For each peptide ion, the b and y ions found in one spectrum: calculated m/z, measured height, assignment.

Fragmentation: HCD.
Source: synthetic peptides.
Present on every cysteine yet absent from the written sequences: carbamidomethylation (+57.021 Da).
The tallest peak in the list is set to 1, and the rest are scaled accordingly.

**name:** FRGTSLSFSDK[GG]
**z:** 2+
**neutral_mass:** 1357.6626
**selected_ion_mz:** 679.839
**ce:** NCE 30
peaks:
	261.1557 0.920 "y1"
	304.1768 0.070 "b2"
	376.1827 0.500 "y2"
	462.2459 0.070 "b4"
	463.2147 0.480 "y3"
	549.2780 0.110 "b5"
	610.2831 0.160 "y4"
	662.3621 0.420 "b6"
	697.3151 0.150 "y5"
	749.3940 0.440 "b7"
	810.3992 0.030 "y6"
	896.4625 0.670 "b8"
	983.4945 0.560 "b9"
	1098.5215 1.000 "b10"
//

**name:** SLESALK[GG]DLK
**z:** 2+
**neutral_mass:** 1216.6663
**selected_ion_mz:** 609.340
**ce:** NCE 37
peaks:
	147.1128 0.250 "y1"
	201.1234 0.990 "b2"
	260.1969 0.390 "y2"
	330.1660 0.150 "b3"
	365.7265 0.030 "y5 2+"
	375.2238 0.350 "y3"
	417.1980 0.030 "b4"
	444.7611 0.020 "y7 2+"
	488.2351 0.030 "b5"
	601.3192 0.020 "b6"
	617.3617 0.670 "y4"
	730.4457 0.480 "y5"
	801.4828 0.390 "y6"
	843.4570 0.020 "b7"
	888.5149 1.000 "y7"
	1017.5575 0.810 "y8"
//

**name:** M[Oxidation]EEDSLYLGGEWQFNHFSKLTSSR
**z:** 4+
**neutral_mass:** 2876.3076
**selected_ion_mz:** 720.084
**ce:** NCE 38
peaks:
	175.1190 0.460 "y1"
	262.1510 0.150 "y2"
	277.0853 0.560 "b2"
	349.1830 0.340 "y3"
	406.1279 0.380 "b3"
	450.2307 0.830 "y4"
	521.1548 0.340 "b4"
	531.7881 0.190 "y9 2+"
	563.3148 0.610 "y5"
	588.8096 0.160 "y10 2+"
	608.1868 0.310 "b5"
	662.3439 0.360 "y11 2+"
	691.4097 0.290 "y6"
	721.2709 0.260 "b6"
	726.3731 0.140 "y12 2+"
	778.4418 0.950 "y7"
	819.4128 0.380 "y13 2+"
	883.9341 0.060 "y14 2+"
	912.4448 0.170 "y15 2+"
	925.5101 1.000 "y8"
	940.9556 0.550 "y16 2+"
	997.4976 0.180 "y17 2+"
	1062.5691 0.490 "y9"
	1176.6119 0.490 "y10"
	1323.6804 0.480 "y11"
	1451.7390 0.170 "y12"
//

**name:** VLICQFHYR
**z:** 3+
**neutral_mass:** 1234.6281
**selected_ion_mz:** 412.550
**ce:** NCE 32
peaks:
	175.1190 0.540 "y1"
	213.1598 0.290 "b2"
	238.1242 0.070 "y3 2+"
	311.6584 0.030 "y4 2+"
	338.1823 0.480 "y2"
	375.6877 0.020 "y5 2+"
	455.7031 0.900 "y6 2+"
	475.2412 0.640 "y3"
	512.2451 0.250 "y7 2+"
	568.7871 0.060 "y8 2+"
	622.3096 0.900 "y4"
	750.3682 0.740 "y5"
	910.3988 1.000 "y6"
	1023.4829 0.040 "y7"
//

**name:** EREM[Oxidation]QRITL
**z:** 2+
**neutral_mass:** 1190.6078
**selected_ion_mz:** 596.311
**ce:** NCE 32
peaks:
	132.1019 0.141 "y1"
	233.1496 0.734 "y2"
	286.1510 0.281 "b2"
	415.1936 0.469 "b3"
	423.6980 0.531 "b6 2+"
	480.2400 0.141 "b7 2+"
	502.3347 0.188 "y4"
	530.7639 0.609 "b8 2+"
	531.7899 1.000 "y8 2+"
	562.2290 0.094 "b4"
	630.3933 0.266 "y5"
	690.2875 0.078 "b5"
	777.4287 0.156 "y6"
	906.4713 0.219 "y7"
//

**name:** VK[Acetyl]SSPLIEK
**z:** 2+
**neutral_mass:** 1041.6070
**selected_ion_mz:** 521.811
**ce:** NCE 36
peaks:
	147.1128 0.170 "y1"
	270.1812 0.410 "b2"
	276.1554 0.250 "y2"
	357.2133 0.200 "b3"
	389.2395 0.270 "y3"
	444.2453 0.040 "b4"
	472.2766 0.140 "y8 2+"
	502.3235 0.040 "y4"
	541.2980 0.010 "b5"
	599.3763 0.500 "y5"
	654.3821 0.050 "b6"
	686.4083 0.250 "y6"
	773.4404 1.000 "y7"
	943.5459 0.250 "y8"
//

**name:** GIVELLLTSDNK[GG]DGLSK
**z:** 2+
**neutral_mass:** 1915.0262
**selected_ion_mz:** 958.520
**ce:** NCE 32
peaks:
	147.1128 0.040 "y1"
	171.1128 0.150 "b2"
	234.1448 0.130 "y2"
	270.1812 0.280 "b3"
	347.2289 0.020 "y3"
	399.2238 0.490 "b4"
	404.2504 0.210 "y4"
	512.3079 0.570 "b5"
	519.2773 0.180 "y5"
	589.7860 0.030 "y10 2+"
	625.3920 0.310 "b6"
	646.3281 0.020 "y11 2+"
	702.8701 0.020 "y12 2+"
	738.4760 0.050 "b7"
	759.4121 0.030 "y13 2+"
	761.4152 0.110 "y6"
	839.5237 0.040 "b8"
	875.4581 0.260 "y7"
	990.4850 0.180 "y8"
	1077.5171 0.490 "y9"
	1178.5648 1.000 "y10"
	1291.6488 0.750 "y11"
	1404.7329 0.460 "y12"
	1517.8170 0.120 "y13"
	1646.8595 0.050 "y14"
//